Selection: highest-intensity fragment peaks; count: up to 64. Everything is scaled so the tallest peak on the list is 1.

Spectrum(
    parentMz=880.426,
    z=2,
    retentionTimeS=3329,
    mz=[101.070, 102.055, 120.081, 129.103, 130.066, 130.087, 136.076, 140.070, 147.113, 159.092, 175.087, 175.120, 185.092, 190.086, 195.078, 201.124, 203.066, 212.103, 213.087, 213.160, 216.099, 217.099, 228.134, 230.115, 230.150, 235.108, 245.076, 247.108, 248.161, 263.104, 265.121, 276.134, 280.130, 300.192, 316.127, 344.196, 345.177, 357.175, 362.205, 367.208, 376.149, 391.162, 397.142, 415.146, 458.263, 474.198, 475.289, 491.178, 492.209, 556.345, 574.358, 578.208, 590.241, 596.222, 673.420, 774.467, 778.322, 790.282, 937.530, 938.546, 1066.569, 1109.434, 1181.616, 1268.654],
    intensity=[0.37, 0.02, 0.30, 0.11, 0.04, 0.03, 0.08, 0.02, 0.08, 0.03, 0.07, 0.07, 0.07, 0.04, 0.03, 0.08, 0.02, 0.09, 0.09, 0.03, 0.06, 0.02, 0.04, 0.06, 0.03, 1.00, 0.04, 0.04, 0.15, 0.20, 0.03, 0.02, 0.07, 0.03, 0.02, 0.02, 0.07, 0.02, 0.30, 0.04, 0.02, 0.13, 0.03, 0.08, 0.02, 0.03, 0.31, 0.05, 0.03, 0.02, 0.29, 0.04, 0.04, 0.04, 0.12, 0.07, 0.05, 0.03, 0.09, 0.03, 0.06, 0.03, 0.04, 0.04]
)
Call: DFQTSDEYTVVLNTK
Est. probability: 99%
Bond coverage: 13 of 14; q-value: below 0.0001; Source protein: DUF2259 domain-containing protein (HMPREF9195_00234, A0AA87NRG4); Residues whose order the peaks leave open: D1-F2
Identified fragments: 101.070: imm Q; 102.055: imm E; 120.081: imm F; 129.103: y1-H2O; 130.087: y1-NH3; 136.076: imm Y; 147.113: y1; 201.124: int. TV; 203.066: int. SD; 212.103: int. QT-H2O; 213.160: int. VL; 216.099: int. NT; 228.134: int. LN; 230.115: int. QT; 230.150: y2-H2O; 235.108: a2; 245.076: int. DE; 248.161: y2; 263.104: b2; 276.134: int. FQ; 300.192: int. TVV; 344.196: y3-H2O; 345.177: y3-NH3; 362.205: y3; 391.162: b3; 458.263: y4-NH3; 474.198: b4-H2O; 475.289: y4; 492.209: b4; 556.345: y5-H2O; 574.358: y5; 673.420: y6; 774.467: y7; 937.530: y8; 1066.569: y9; 1181.616: y10; 1268.654: y11

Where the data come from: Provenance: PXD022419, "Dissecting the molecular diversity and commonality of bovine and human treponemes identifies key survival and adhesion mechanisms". Sample conditions: material: cell pellet. Protease used: trypsin. Spectra were acquired on Q Exactive.